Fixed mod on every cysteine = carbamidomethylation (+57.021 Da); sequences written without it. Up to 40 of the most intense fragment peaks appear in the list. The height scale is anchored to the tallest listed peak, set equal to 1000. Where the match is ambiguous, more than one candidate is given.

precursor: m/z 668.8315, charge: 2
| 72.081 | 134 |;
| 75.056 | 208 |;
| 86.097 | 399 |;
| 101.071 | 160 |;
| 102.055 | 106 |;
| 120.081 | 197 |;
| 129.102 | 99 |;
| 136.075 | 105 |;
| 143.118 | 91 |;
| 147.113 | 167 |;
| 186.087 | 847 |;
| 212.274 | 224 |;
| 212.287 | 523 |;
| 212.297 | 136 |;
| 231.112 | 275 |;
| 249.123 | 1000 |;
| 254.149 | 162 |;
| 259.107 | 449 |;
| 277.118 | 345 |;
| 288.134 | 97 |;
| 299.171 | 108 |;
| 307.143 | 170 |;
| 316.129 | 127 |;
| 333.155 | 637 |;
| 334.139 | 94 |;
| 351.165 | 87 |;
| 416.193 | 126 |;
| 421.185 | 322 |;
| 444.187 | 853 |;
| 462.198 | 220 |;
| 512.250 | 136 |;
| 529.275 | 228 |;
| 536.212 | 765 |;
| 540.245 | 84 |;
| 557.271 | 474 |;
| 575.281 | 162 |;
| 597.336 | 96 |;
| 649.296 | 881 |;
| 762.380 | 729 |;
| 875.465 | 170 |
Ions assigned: 147.113 [y1 +K] | 307.143 [y2 +C] | 421.185 [y3 +N] | 536.212 [y4 +D] | 649.296 [y5 +L] | 762.380 [y6 +L] | 875.465 [y7 +I] | 277.118 [b2 +EF] | 334.139 [b3 +G] | 462.198 [b4 +Q] | 575.281 [b5 +I] | 129.102 [y1-H2O] | 259.107 [b2-H2O] | 316.129 [b3-H2O] | 444.187 [b4-H2O] | 557.271 [b5-H2O] | 102.055 [a1] | 249.123 [a2] | 186.087 [int(GQ)] | 299.171 [int(GQI)] | 333.155 [int(FGQ)] | 86.097 [imm. L/I] | 101.071 [imm. Q] | 120.081 [imm. F]
Best hit: EFGQILLDNCK
Confidence: confident, 99%
Modifications: only the fixed ones; Formula: C58H93N15O19S; Cleavages seen: 9 of 10; From protein: Fatty acid synthase subunit alpha, fungi type (CNAG_02100, J9VSX5); Protein's organism: Cryptococcus neoformans; Measured neutral mass: 1335.648 Da; Order taken from the database: E1-F2

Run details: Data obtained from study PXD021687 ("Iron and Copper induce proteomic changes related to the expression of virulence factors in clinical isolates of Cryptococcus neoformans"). The sample was obtained from Cryptococcus neoformans VNI. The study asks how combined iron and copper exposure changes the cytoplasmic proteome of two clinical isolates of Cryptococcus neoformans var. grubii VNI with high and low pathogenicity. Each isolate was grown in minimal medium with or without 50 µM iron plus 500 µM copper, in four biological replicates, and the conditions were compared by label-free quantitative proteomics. Enzyme: trypsin. MS used: Q Exactive HF.